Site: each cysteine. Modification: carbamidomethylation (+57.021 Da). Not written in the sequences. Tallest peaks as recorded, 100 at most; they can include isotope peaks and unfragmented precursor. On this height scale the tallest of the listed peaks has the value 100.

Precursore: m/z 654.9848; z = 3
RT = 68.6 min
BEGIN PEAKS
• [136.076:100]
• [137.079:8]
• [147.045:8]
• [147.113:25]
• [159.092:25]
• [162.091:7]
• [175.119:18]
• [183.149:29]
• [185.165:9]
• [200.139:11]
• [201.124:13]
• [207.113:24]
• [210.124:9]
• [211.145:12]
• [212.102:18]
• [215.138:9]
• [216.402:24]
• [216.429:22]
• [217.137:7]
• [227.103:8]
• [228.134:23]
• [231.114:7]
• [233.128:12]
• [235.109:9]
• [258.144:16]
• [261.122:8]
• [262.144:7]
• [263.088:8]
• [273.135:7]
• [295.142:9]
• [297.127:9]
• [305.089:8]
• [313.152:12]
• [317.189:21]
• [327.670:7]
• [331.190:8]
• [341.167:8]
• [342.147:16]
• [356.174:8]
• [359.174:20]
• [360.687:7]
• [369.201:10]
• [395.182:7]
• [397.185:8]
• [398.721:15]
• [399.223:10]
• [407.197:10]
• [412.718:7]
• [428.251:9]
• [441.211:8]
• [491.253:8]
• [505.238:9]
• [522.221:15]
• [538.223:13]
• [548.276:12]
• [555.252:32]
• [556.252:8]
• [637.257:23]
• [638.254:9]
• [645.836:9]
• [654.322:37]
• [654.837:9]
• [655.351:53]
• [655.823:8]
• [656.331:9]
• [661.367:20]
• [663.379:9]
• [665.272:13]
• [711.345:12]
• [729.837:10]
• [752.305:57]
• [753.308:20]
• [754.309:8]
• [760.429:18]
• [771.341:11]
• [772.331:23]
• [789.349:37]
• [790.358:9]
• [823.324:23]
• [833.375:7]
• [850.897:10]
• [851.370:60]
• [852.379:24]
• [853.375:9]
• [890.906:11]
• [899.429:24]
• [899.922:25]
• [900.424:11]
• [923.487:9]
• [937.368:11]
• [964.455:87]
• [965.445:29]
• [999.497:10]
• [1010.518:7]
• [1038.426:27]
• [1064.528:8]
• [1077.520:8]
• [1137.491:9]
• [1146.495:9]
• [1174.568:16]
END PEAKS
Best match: FSPNTQNPIIVSCGWDK (confidence 99%)
Modifications: only the fixed ones
Molecular formula: C87H131N23O27S
Share of listed intensity explained: 36%
Bond coverage: 10 of 16
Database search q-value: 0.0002
Fragment assignments: [(147.113, "y1"), (262.144, "y2"), (505.238, "y4"), (665.272, "y5"), (752.305, "y6"), (851.370, "y7"), (964.455, "y8"), (1077.520, "y9"), (235.109, "b2"), (789.349, "b7"), (999.497, "b9"), (833.375, "y7-H2O"), (899.429, "y16-H2O 2+"), (771.341, "b7-H2O"), (772.331, "b7-NH3"), (207.113, "a2"), (295.142, "int. PNT-H2O"), (305.089, "int. SCG"), (313.152, "int. PNT"), (441.211, "int. PNTQ"), (555.252, "int. PNTQN"), (159.092, "W immonium"), (556.252, "int. PNTQN M+1"), (753.308, "y6 M+1"), (754.309, "y6 M+2"), (790.358, "b7 M+1"), (852.379, "y7 M+1"), (853.375, "y7 M+2")]

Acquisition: Digestion: trypsin. Spectra from Q Exactive HF-X, fragmentation method HCD.